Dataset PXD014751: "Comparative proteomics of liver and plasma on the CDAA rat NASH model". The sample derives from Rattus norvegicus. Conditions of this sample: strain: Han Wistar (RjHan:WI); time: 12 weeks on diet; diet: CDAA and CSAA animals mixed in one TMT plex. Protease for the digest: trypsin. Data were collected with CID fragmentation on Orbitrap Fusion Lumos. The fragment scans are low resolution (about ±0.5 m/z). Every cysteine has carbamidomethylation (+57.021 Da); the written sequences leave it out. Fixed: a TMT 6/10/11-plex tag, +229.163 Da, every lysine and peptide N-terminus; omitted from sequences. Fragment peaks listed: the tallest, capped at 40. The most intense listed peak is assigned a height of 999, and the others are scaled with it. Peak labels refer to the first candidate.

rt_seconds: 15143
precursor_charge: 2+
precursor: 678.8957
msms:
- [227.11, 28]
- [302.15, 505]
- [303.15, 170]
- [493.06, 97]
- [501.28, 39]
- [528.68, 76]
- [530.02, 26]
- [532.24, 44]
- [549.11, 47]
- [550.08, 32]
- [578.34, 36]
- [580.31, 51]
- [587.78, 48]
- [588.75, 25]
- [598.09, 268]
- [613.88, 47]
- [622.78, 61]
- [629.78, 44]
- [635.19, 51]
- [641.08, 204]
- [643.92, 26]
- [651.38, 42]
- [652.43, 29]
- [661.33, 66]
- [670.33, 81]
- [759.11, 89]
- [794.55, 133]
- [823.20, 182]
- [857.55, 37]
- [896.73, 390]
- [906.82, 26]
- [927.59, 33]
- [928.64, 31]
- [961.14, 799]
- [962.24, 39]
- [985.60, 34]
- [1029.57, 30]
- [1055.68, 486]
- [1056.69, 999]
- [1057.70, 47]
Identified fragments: 302.15 y2, 501.28 y5, 927.59 b7, 1055.68 b9
Plausible peptides:
- VPLIGFAGAPW (toss-up)
Neutral mass: 1355.777 Da